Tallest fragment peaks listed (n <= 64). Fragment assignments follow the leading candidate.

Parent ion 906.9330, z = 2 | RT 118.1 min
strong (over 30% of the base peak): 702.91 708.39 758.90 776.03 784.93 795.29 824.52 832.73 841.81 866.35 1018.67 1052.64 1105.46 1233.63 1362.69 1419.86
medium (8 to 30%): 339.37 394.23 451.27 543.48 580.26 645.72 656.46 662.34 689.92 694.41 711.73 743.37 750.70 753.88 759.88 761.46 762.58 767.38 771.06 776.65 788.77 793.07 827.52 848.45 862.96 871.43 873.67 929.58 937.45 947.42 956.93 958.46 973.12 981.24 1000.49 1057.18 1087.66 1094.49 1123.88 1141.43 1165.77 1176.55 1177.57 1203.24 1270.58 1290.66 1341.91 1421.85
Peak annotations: {"y3": 394.23, "y4": 451.27, "b6": 543.48, "y5": 580.26, "a7 or y12-H2O²⁺": 662.34, "y6": 708.39, "b8-H2O": 743.37, "b15²⁺": 758.90, "b8": 761.46, "y7": 795.29, "b16²⁺": 824.52, "y8-H2O": 848.45, "y8": 866.35, "b9-H2O": 929.58, "b9": 947.42, "b10-H2O": 1000.49, "b10": 1018.67, "y9": 1052.64, "b11-H2O": 1087.66, "b11": 1105.46, "b12": 1233.63, "y11": 1270.58, "y12": 1341.91, "b13": 1362.69, "b14": 1419.86}
Interpretation: DSVVAAFAWASKEGPMF - confident
Modifications: none | Elemental formula: C84H121N19O24S | Calculated mass: 1811.8553 Da | Precursor error: -2.1 ppm | Matched intensity: 55% | Backbone bonds with an ion: 11 of 16 | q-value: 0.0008 | Taxon: Schizosaccharomyces pombe | Neutral mass: 1811.851 Da | Specificity: one end was not made by the enzyme | Stretches of unproven order: D1-A5, F7-A8

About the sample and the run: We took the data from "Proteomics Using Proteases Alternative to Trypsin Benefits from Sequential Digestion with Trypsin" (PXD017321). The specimen is from Schizosaccharomyces pombe OY26. Sample details: strain: oy26; material: whole cell lysate; extract: in-gel digest with AspN. The digesting enzyme was Asp-N. Acquisition details: instrument LTQ Orbitrap Elite, fragmentation CID. Fragment m/z values are accurate only to about 0.5.